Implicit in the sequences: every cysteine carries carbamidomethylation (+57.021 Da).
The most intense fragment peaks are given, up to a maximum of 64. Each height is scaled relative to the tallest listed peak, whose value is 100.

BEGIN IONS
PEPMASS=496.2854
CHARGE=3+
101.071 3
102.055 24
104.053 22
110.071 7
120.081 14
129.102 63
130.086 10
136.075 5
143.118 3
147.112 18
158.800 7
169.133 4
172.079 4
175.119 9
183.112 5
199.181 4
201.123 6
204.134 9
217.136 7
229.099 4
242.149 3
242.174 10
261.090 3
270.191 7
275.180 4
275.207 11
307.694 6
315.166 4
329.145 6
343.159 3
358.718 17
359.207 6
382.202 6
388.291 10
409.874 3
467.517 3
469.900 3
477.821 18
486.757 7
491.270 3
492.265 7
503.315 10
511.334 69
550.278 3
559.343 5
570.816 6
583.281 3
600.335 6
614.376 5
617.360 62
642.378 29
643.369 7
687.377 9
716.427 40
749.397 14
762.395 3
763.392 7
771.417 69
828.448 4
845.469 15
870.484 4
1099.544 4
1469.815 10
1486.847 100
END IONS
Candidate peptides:
  LRLQMEVNDIKK (99%)
Modifications: none
Calculated mass: 1485.8337 Da
Backbone bonds with an ion: 10 of 11
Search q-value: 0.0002
Protein's organism: Homo sapiens
Precursor neutral mass: 1485.834 Da
Marked peaks:
101.07 immonium Q
102.06 immonium E
104.05 immonium M
129.10 y1-H2O
130.09 y1-NH3
147.11 y1
242.15 internal LQ
261.09 internal ME
270.19 b2
275.21 y2
329.15 internal VND
343.16 internal EVN
358.72 y6++
388.29 y3
503.32 y4
511.33 b4
550.28 b9++
600.34 y5-NH3
614.38 a5
617.36 y5
642.38 b5
687.38 y11++
716.43 y6
771.42 b6
828.45 y7-NH3
845.47 y7
870.48 b7
1099.54 b9

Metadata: Species: Homo sapiens. Proteolytic enzyme: trypsin. These spectra were measured on Q Exactive Plus. The peak lists were processed by MaxQuant, which moves fragments of known charge to their 1+ m/z.